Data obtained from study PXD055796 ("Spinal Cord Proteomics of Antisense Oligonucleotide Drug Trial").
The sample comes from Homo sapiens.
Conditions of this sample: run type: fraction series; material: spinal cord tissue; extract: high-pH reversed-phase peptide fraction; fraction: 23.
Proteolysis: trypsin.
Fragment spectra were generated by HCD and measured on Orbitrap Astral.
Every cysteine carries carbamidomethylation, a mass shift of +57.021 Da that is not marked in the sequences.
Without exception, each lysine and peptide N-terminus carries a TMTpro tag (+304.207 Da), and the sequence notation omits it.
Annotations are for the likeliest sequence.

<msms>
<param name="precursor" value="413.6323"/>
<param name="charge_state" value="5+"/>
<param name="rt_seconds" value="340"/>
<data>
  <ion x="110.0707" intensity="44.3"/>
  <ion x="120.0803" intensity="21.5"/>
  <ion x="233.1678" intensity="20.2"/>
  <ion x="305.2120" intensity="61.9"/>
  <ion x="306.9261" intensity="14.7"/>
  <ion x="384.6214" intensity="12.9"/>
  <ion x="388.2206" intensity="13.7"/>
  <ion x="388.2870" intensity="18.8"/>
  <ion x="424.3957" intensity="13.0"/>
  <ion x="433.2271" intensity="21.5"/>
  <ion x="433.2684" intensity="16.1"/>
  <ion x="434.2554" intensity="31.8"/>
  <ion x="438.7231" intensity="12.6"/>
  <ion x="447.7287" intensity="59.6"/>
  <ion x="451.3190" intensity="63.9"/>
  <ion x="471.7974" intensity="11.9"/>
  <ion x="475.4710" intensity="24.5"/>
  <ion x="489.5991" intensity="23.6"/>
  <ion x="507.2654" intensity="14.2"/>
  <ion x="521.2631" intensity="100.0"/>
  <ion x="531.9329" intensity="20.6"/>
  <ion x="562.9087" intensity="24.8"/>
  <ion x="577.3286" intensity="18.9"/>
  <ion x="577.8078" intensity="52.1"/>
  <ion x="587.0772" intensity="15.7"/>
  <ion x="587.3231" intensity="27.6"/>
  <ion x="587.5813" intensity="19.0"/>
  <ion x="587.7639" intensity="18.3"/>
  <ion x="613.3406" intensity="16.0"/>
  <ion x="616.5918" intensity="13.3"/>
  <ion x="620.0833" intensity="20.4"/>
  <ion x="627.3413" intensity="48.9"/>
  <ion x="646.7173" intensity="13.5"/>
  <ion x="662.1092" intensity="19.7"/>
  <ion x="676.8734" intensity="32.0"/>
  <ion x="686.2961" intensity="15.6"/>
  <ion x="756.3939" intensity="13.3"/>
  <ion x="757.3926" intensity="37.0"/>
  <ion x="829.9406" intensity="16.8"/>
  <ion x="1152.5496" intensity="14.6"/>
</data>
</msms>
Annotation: y1 at 451.3190, b1 at 434.2554, b3 at 757.3926, b4^2 at 447.7287, b5^2 at 521.2631, b6^2 at 577.8078, b7^2 at 627.3413, b8^2 at 676.8734, b9^3 at 489.5991, y7-17^2 at 577.3286, b4-18^2 at 438.7231, immonium H at 110.0707, immonium F at 120.0803, cleaved tag at 305.2120
First choice: EWHHFLVVNM(+15.99)K [0.99]
Modifications: oxidation on M10 | Chemical formula: C84[13C]14H148N20[15N]4O22S | Monoisotopic mass: 2063.1272 Da | Intensity explained: 57% | Backbone bonds with an ion: 9 of 10 | Source protein: Phosphatidylethanolamine-binding protein 1 (PEBP1, P30086) | Residues: 83-93 | Species: Homo sapiens | Observed mass: 2063.125 Da